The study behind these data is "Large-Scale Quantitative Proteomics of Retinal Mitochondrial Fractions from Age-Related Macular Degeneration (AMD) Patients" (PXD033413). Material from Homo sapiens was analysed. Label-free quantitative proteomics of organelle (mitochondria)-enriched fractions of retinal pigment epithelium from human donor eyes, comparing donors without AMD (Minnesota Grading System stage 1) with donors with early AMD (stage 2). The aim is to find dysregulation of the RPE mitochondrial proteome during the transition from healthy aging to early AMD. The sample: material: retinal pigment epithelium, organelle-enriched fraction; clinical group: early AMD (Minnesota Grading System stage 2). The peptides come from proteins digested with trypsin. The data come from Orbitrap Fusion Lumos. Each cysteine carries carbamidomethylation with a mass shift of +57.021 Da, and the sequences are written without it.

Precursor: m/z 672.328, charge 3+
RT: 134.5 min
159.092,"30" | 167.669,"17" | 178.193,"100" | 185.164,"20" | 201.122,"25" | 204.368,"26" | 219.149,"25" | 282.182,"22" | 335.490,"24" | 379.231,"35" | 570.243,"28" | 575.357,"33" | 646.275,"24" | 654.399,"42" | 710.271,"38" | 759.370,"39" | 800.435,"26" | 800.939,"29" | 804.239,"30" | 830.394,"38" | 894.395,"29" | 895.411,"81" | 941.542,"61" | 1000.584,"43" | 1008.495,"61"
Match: VAHMMPDILLALTDDM[+15.9949]GR, 0.90
Modifications: oxidation on M16
Molecular formula: C85H143N23O27S3
Share of listed intensity explained: 32%
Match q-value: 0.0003
Protein match: Lecithin retinol acyltransferase (LRAT, O95237)
Position in protein: 70-87
Observed mass: 2013.962 Da
Order not shown by the fragments: V1-M5, P6-I8, A11-L12, T13-R18
Matched peaks: 710.27 y6, 894.40 y8, 570.24 b5, 895.41 b8, 1008.50 b9, 646.28 y6-CH4SO, 830.39 y8-CH4SO